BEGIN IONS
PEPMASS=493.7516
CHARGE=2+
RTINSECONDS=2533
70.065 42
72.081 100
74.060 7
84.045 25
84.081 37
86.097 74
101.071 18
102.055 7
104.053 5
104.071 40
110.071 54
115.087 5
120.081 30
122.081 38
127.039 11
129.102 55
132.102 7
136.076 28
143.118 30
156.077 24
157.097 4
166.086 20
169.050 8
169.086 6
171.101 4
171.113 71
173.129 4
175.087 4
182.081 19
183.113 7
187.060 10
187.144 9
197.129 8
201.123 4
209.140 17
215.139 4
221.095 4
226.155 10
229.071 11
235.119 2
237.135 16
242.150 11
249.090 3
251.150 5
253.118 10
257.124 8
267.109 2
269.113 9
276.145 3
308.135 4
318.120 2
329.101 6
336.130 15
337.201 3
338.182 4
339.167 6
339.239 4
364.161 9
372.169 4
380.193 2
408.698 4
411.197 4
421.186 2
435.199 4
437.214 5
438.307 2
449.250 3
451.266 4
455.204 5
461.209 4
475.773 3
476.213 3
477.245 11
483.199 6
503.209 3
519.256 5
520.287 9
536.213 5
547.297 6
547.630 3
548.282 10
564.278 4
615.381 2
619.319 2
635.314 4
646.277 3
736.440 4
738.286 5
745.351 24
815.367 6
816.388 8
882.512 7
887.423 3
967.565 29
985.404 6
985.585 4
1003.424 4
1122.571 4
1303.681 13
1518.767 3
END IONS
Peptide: VAAPEHISY (high, 99%)
Modified residues: none; Theoretical neutral mass: 985.4869 Da; Bond coverage: 6 of 8; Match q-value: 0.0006; Source protein: Uroplakin-3b-like protein 1 (UPK3BL1, B0FP48); Protein's organism: Homo sapiens; Neutral mass: 985.489 Da; Order not fixed by the main ion series: P4-E5, H6-I7
Explained peaks: 182.081 is y1; 269.113 is y2; 519.256 is y4; 745.351 is y6; 816.388 is y7; 408.698 is y7(2+); 887.423 is y8; 171.113 is b2; 242.150 is b3; 143.118 is a2; 338.182 is internal-HIS; 364.161 is internal-PEH; 380.193 is internal-EHI; 435.199 is internal-APEH; 477.245 is internal-PEHI; 564.278 is internal-PEHIS; 70.065 is Imm-P; 72.081 is Imm-V; 84.045 is Imm-E-H2O; 86.097 is Imm-L/I; 102.055 is Imm-E; 110.071 is Imm-H; 136.076 is Imm-Y

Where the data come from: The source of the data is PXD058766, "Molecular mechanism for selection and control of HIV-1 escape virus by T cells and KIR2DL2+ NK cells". The study's record names Homo sapiens and Human immunodeficiency virus 1. The study examines how HLA-C*12:02-restricted CD8+ T cells select an HIV-1 Pol escape mutant (PolV472A) and how KIR2DL2+ NK cells recognise cells infected with it. HLA class I immunopeptidomes were profiled from CD4.221-C*12:02 cells infected with wild-type NL4-3 or the PolV472A mutant virus, each sample split into odd and even HPLC fraction pools. Sample details: strain: CD4.221-C*12:02; material: B lymphoblastoid cells; treatment: HIV-1 NL4-3 PolV472A infection; genotype: virus Pol V472A mutant; time: 3 days post infection; extract: HLA class I peptides (W6/32 immunoprecipitation); fraction: odd fraction pool. The peptides were measured without protease digestion. Spectra were acquired on Q Exactive HF.